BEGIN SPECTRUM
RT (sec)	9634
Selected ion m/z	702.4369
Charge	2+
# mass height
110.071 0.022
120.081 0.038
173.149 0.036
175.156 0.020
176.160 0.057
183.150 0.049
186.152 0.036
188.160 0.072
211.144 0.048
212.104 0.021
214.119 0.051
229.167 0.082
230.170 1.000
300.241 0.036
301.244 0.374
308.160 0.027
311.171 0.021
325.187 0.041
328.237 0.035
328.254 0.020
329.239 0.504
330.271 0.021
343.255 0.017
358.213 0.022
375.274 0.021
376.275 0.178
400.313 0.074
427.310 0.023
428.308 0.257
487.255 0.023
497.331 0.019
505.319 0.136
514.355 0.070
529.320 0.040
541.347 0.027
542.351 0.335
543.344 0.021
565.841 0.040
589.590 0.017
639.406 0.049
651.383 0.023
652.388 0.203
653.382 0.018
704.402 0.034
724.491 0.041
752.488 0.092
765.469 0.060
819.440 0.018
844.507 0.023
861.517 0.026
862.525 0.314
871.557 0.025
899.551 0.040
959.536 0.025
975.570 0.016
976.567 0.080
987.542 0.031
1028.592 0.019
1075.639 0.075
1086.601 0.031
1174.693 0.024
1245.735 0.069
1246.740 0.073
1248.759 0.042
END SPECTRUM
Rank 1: [TMT6plex]-VVNPLFEK[TMT6plex] - near certain
Mods: a TMT 6/10/11-plex tag on the N-terminus and a TMT 6/10/11-plex tag on K8
Matched intensity: 80%
Bond coverage: 7 of 7
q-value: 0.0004
Protein match: Large ribosomal subunit protein eL8 (Rpl7a, P12970)
Protein positions: 27-34
Protein's organism: Mus musculus
What each peak is: 120.081 imm(F), 183.150 internal-PL-CO, 211.144 internal-PL, 212.104 internal-NP, 214.119 internal-VN, 230.170 tag ion, 301.244 a1, 311.171 internal-VNP, 325.187 internal-NPL, 329.239 b1, 358.213 internal-PLF, 376.275 y1, 400.313 a2, 428.308 b2, 487.255 internal-PLFE, 505.319 y2, 514.355 a3, 529.320 y7-H2O^2+, 542.351 b3, 639.406 b4, 652.388 y3, 724.491 a5, 752.488 b5, 765.469 y4, 844.507 y5-H2O, 862.525 y5, 871.557 a6, 899.551 b6, 959.536 y6-NH3, 976.567 y6, 1028.592 b7, 1075.639 y7

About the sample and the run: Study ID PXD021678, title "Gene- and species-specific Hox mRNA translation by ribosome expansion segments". Sampled organism(s): Mus musculus. The study asks how a stem-loop in the 5' UTR of mouse Hoxa9 mRNA recruits ribosomes through rRNA expansion segment ES9S. RNA-protein complexes were pulled down with 4xS1m-aptamer fusion RNAs (Hoxa9 elements P3 and P4 in C3H/10T1/2 cell lysate; Hoxa9 IRES180 and an unrelated viral IRES in E11.5 embryo lysate) against an aptamer-only control, and quantified by TMT 6plex. Sample details: strain: C3H/10T1/2; material: cell lysate; extract: 4xS1m aptamer RNA pulldown, RNase A eluate. Digestion: trypsin. Mass spectrometer LTQ Orbitrap Elite, fragmentation HCD.